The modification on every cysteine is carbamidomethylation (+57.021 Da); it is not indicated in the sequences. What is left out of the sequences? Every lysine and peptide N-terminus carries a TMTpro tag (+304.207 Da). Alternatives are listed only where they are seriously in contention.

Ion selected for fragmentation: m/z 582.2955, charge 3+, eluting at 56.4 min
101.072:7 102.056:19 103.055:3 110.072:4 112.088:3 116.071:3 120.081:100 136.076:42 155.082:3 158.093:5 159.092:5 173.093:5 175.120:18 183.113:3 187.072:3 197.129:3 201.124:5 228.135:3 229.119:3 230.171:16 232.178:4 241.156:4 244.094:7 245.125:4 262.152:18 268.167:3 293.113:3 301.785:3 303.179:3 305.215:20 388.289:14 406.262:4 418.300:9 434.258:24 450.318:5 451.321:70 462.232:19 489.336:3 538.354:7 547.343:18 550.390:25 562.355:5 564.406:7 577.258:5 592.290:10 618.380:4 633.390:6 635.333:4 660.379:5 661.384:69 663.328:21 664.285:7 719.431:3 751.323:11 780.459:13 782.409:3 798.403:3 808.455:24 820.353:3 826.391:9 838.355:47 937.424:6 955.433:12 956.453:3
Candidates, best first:
  ELNFVSSSDAESR	confident, 99%
PTMs: only the fixed ones
Chemical formula: C67[13C]7H118N18[15N]2O28
Theoretical neutral mass: 1743.8600 Da
Error: +2.7 ppm
Cleavages seen: 11 of 12
Neutral mass: 1743.865 Da
Annotation:
101.072 7 ?
102.056 19 E immonium
103.055 3 ?
110.072 4 ?
112.088 3 R-NH3 immonium
116.071 3 ?
120.081 100 F immonium
136.076 42 ?
155.082 3 ?
158.093 5 y1-NH3
159.092 5 ?
173.093 5 ?
175.120 18 y1
183.113 3 ?
187.072 3 int. DA
197.129 3 ?
201.124 5 ?
228.135 3 int. LN
229.119 3 ?
230.171 16 ?
232.178 4 ?
241.156 4 ?
244.094 7 ?
245.125 4 y2-NH3
262.152 18 y2
268.167 3 ?
293.113 3 ?
301.785 3 ?
303.179 3 ?
305.215 20 intact tag
388.289 14 ?
406.262 4 a1
418.300 9 ?
434.258 24 b1
450.318 5 ?
451.321 70 ?
462.232 19 y4
489.336 3 ?
538.354 7 ?
547.343 18 b2
550.390 25 ?
562.355 5 ?
564.406 7 ?
577.258 5 y5
592.290 10 ?
618.380 4 ?
633.390 6 a3
635.333 4 ?
660.379 5 ?
661.384 69 b3
663.328 21 ?
664.285 7 y6
719.431 3 ?
751.323 11 y7
780.459 13 a4
782.409 3 ?
798.403 3 ?
808.455 24 b4
820.353 3 y8-H2O
826.391 9 ?
838.355 47 y8
937.424 6 y9
955.433 12 ?
956.453 3 ?

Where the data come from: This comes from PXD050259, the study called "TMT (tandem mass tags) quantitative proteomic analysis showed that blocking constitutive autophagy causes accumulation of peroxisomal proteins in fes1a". The biological source of the sample is Arabidopsis thaliana. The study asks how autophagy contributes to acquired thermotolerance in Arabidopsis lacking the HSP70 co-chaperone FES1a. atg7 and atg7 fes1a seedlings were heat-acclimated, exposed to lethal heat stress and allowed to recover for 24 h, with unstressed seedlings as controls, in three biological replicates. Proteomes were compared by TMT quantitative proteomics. The sample: material: seedlings; medium: MS solid medium. Protein cleavage by trypsin. Instrument: Q Exactive HF, HCD.